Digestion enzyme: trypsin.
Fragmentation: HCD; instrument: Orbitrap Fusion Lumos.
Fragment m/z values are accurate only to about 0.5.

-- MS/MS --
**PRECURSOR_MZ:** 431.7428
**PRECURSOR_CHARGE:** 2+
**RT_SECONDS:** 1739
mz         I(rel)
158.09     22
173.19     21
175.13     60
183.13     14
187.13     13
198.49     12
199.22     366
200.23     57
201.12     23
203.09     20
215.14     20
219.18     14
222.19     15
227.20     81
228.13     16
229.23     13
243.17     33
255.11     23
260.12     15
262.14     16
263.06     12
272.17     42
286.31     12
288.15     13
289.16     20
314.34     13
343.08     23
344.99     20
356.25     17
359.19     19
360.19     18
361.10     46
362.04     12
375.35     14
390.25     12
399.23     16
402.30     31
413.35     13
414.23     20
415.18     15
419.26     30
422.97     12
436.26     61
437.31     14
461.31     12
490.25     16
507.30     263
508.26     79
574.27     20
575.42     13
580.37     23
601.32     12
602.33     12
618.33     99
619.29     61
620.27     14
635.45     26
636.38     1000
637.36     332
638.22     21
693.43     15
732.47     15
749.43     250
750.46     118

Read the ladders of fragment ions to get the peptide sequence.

Charge 2+ and m/z 431.7428 put the neutral mass of the precursor at 861.471 Da.

y ions in order from the C-terminus, measured from water plus a proton (19.018):
y1 175.13: +156.11 = R
y3 436.26: +261.13 = a mass that would fit C(+57.02) + T, or F + N, or M(+15.99) + N
y4 507.30: +71.04 = A
y5 636.38: +129.08 = E
y6 749.43: +113.05 = L/I
Last y ion to whole peptide (MH+): 113.05 = L/I

b series from the N-terminal end, starting value H+ (1.007):
b2 227.20: +226.19 = a mass that would fit E + P, or L/I + L/I
b ion 574.27: +347.07 = a gap, left open
Gap between the last b ion and the whole peptide (MH+, less water): 270.20 = a mass that would fit N + R

Across the two ladders, b 574.27 to the complement of y 436.26: 147.04 = F
Across the two ladders, b 574.27 to the complement of y 175.13: 114.09 = N

Sequence matched: IIEAFNR (theoretical mass 861.471 Da). The mass differences alone cannot distinguish L from I.

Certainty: high, 99%
Labelled peaks: 636.38 [y5] | 199.22 [a2] | 637.36 [y5 isotope] | 507.30 [y4] | 749.43 [y6] | 750.46 [y6 isotope] | 618.33 [y5-18] | 227.20 [b2] | 508.26 [y4 isotope] | 436.26 [y3] | 175.13 [y1] | 272.17 [y2-17] | 419.26 [y3-17] | 158.09 [y1-17] | 574.27 [b5] | 437.31 [y3 isotope]